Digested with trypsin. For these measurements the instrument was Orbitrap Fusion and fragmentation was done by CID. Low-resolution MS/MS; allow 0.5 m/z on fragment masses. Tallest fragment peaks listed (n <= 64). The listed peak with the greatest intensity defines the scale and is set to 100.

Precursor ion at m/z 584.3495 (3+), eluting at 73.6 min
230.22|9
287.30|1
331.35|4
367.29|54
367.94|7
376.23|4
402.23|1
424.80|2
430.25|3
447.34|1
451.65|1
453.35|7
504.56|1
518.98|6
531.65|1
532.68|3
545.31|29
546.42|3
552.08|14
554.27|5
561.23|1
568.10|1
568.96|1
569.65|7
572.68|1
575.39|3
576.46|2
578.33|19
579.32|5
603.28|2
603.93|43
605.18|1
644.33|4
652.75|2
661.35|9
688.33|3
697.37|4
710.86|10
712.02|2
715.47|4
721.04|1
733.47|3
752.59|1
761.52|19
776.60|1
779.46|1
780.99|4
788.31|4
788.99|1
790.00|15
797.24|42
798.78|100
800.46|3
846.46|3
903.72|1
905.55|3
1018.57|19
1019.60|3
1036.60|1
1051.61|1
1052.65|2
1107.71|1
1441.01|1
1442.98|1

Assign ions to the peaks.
[(376.23, "y1"), (733.47, "y2"), (367.29, "y2++"), (424.80, "y3++"), (905.55, "y4"), (453.35, "y4++"), (1036.60, "y5"), (518.98, "y5++"), (1107.71, "y6"), (554.27, "y6++"), (603.93, "y7++"), (661.35, "y8++"), (710.86, "y9++"), (331.35, "b1"), (430.25, "b2"), (545.31, "b3"), (644.33, "b4"), (715.47, "b5"), (846.46, "b6"), (1018.57, "b8"), (688.33, "b9++"), (697.37, "b5-H2O"), (578.33, "precursor-H2O+++"), (546.42, "b3 13C"), (1019.60, "b8 13C")]

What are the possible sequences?
[+229.1629]-TVDVAMGDK[+229.1629]K[+229.1629]
Confidence: firm

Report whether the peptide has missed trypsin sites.
1 found, after K9.

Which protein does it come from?
Ribosomal protein L28 (PAPYR_7201, A0ABQ8UG46), residues 48 to 57.